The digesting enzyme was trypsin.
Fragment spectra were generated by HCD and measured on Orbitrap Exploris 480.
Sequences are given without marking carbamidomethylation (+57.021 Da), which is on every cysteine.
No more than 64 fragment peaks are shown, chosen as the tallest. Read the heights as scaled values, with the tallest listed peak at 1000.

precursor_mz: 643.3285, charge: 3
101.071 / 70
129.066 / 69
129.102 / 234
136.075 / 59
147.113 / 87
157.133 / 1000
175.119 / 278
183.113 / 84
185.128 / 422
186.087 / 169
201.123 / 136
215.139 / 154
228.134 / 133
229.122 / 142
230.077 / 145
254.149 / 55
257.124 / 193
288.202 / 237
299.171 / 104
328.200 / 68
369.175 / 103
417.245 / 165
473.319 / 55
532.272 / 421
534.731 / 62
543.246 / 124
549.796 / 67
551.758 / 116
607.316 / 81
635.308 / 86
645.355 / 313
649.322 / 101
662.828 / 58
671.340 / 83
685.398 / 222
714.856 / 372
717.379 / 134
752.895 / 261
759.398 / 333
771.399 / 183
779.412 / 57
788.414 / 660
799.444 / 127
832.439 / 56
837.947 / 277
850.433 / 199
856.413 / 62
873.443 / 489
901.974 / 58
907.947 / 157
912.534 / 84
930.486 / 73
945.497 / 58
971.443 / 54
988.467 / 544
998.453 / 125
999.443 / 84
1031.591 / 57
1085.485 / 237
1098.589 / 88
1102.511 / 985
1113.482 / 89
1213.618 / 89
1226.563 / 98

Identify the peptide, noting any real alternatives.
LDGTLSQDGELNPDKVAR
Estimated probability: 99%

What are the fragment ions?
* 175.119 = y1 +R
* 473.319 = y4 +KVA
* 685.398 = y6 +PD
* 799.444 = y7 +N
* 912.534 = y8 +L
* 1098.589 = y10 +GE
* 549.796 = y10++
* 1213.618 = y11 +D
* 607.316 = y11++
* 671.340 = y12++ +Q
* 714.856 = y13++ +S
* 771.399 = y14++ +L
* 850.433 = y16++ +GT
* 907.947 = y17++ +D
* 328.200 = y3-NH3
* 662.828 = y12-NH3++
* 369.175 = b4-H2O
* 1226.563 = b12-NH3
* 201.123 = a2
* 101.071 = Imm-Q
Looks chimeric with: ALNDNNLDELR/2 at m/z 643.82, with b2 185.128, y2 288.202, b3 299.171, y3 417.245, y4 532.272, y5 645.355, y6 759.398, y7 873.443, y8 988.467, b9 999.443, y9 1102.511